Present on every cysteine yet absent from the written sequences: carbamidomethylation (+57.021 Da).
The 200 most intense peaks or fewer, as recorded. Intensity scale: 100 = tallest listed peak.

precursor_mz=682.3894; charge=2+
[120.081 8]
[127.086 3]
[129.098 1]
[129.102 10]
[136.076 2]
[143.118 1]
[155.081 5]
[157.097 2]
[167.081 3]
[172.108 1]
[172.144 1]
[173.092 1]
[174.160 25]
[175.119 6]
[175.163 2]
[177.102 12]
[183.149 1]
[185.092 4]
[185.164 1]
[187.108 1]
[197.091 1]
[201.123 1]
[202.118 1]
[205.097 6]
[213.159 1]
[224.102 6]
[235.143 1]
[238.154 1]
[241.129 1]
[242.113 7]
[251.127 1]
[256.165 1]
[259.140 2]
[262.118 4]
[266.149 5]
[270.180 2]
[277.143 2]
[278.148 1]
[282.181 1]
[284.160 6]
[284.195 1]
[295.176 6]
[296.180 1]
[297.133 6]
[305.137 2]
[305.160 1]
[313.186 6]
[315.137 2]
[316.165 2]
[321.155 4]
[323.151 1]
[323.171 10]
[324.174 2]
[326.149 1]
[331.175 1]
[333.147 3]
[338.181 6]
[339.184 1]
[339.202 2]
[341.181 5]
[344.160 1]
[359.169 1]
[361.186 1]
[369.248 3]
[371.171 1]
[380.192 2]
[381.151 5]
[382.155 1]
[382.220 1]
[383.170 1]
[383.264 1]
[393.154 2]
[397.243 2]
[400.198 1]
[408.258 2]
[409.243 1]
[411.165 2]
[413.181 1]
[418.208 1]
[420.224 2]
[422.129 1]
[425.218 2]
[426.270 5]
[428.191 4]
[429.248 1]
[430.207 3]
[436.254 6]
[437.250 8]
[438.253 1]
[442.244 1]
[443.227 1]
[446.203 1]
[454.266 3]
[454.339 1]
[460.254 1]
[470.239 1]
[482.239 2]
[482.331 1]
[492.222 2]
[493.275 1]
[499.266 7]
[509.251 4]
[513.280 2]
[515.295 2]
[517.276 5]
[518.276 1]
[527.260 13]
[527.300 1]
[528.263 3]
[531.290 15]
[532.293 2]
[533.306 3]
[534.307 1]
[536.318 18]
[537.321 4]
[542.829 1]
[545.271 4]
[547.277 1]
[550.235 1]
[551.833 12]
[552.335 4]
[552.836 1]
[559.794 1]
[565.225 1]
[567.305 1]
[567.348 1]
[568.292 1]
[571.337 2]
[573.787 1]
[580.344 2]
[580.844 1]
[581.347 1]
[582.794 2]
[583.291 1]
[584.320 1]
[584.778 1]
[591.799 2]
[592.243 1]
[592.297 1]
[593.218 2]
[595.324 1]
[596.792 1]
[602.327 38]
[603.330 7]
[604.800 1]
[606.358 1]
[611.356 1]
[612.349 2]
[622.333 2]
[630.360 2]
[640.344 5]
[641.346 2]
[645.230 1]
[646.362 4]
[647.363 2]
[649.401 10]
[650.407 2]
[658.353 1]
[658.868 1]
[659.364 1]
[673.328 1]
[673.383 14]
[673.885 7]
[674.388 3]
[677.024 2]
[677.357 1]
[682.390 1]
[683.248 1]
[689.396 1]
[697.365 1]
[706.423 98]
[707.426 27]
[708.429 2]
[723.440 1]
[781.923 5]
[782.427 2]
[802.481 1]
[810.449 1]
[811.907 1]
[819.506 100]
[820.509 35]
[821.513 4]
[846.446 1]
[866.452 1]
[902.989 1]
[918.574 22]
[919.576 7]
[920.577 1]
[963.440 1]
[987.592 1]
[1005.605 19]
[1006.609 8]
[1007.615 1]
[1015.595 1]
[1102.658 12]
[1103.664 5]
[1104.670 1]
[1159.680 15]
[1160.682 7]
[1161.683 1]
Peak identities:
* 175.119 = y1
* 338.181 = y2
* 437.250 = y3
* 536.318 = y4
* 649.401 = y5
* 706.423 = y6
* 819.506 = y7
* 918.574 = y8
* 1005.605 = y9
* 1102.658 = y10
* 551.833 = y10²⁺
* 1159.680 = y11
* 580.344 = y11²⁺
* 205.097 = b2
* 262.118 = b3
* 359.169 = b4
* 446.203 = b5
* 545.271 = b6
* 658.353 = b7
* 321.155 = y2-NH3
* 420.224 = y3-NH3
* 689.396 = y6-NH3
* 802.481 = y7-NH3
* 987.592 = y9-H2O
* 542.829 = y10-H2O²⁺
* 571.337 = y11-H2O²⁺
* 428.191 = b5-H2O
* 527.260 = b6-H2O
* 640.344 = b7-H2O
* 697.365 = b8-H2O
* 810.449 = b9-H2O
* 177.102 = a2
* 331.175 = a4
* 418.208 = a5
* 517.276 = a6
* 630.360 = a7
* 673.383 = parent-H2O²⁺
* 682.390 = parent²⁺
* 127.086 = internal GP-CO
* 155.081 = internal GP
* 157.097 = internal PS-CO
* 167.081 = internal PS-H2O
* 185.092 = internal PS
* 185.164 = internal VI-CO
* 187.108 = internal SV
* 213.159 = internal VI
* 224.102 = internal GPS-H2O
* 242.113 = internal GPS
* 266.149 = internal PSV-H2O
* 270.180 = internal VIG
* 284.160 = internal PSV
* 284.195 = internal IGI
* 341.181 = internal GPSV
* 369.248 = internal GIVV
* 383.264 = internal VIGI
* 397.243 = internal PSVI
* 454.266 = internal PSVIG
* 567.348 = internal PSVIGI
* 120.081 = Imm-F
* 136.076 = Imm-Y
* 339.184 = y2 13C
* 438.253 = y3 13C
* 518.276 = a6 13C
* 528.263 = b6-H2O 13C
* 537.321 = y4 13C
* 552.335 = y10²⁺ 13C
* 552.836 = y10²⁺ 13C2
* 580.844 = y11²⁺ 13C
* 581.347 = y11²⁺ 13C2
* 641.346 = b7-H2O 13C
* 650.407 = y5 13C
* 673.885 = parent-H2O²⁺ 13C
* 674.388 = parent-H2O²⁺ 13C2
* 707.426 = y6 13C
* 708.429 = y6 13C2
* 820.509 = y7 13C
* 821.513 = y7 13C2
* 919.576 = y8 13C
* 920.577 = y8 13C2
* 1006.609 = y9 13C
* 1007.615 = y9 13C2
* 1103.664 = y10 13C
* 1104.670 = y10 13C2
* 1160.682 = y11 13C
* 1161.683 = y11 13C2
Call: GFGPSVIGIVVYR [99%]
Mods: none
Molecular formula: C65H102N16O16
Calculated mass: 1362.7660 Da
Share of listed intensity explained: 69%
Backbone bonds with an ion: 11 of 12
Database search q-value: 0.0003
Residues whose order the peaks leave open: G1-F2

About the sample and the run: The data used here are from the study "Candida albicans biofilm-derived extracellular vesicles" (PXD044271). Sampled organism(s): Candida albicans. Conditions of this sample: strain: SC5314; material: biofilm-derived extracellular vesicles; medium: RPMI 1640 with HEPES; time: 48 h biofilm growth. Enzymatic digestion was performed using trypsin. Instrument of acquisition: Q Exactive HF.